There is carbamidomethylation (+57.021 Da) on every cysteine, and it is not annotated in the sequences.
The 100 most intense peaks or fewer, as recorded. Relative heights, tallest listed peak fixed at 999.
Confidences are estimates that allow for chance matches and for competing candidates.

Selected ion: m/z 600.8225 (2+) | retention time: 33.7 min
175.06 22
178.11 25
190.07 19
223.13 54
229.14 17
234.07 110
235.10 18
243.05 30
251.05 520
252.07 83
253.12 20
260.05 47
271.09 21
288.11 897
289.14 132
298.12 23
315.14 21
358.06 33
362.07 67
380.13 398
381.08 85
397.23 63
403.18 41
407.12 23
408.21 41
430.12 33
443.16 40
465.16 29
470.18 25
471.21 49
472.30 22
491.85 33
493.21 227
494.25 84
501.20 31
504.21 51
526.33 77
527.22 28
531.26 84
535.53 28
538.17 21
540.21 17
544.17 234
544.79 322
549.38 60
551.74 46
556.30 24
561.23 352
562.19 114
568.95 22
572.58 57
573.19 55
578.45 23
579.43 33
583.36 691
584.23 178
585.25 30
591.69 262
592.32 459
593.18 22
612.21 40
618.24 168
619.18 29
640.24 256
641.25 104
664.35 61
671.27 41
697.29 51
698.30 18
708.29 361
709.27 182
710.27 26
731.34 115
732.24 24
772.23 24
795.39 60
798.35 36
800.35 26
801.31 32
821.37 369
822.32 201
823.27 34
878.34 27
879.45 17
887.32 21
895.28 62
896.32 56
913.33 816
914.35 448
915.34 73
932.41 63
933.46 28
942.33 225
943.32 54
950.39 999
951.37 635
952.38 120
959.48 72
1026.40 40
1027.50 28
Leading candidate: LHELFGTDIR
Est. probability: 0.99
Modified residues: none | Elemental formula: C54H85N15O16 | Calculated monoisotopic mass: 1199.6299 Da | Mass error: +0.5 ppm | Explained intensity: 65% | Cleavages seen: 8 of 9 | Observed mass: 1199.630 Da | Cleavage: one end was not made by the enzyme
Peak identities: 175.06 y1, 288.11 y2, 403.18 y3, 504.21 y4, 561.23 y5, 708.29 y6, 821.37 y7, 950.39 y8, 251.05 b2, 380.13 b3, 493.21 b4, 640.24 b5, 697.29 b6, 798.35 b7, 913.33 b8, 1026.40 b9, 271.09 y2-NH3, 932.41 y8-H2O, 234.07 b2-NH3, 362.07 b3-H2O, 895.28 b8-H2O, 223.13 a2, 465.16 a4, 544.17 y5-NH3 or y9(2+), 591.69 precursor-H2O(2+), 381.08 b3 isotope, 494.25 b4 isotope, 562.19 y5 isotope, 641.25 b5 isotope, 698.30 b6 isotope, 709.27 y6 isotope, 822.32 y7 isotope, 914.35 b8 isotope, 951.37 y8 isotope, 1027.50 b9 isotope

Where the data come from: MS instrument: Orbitrap Fusion ETD | fragmentation: CID. Fragments were measured at unit resolution, so match them within 0.5 m/z. The peptides are synthetic standards.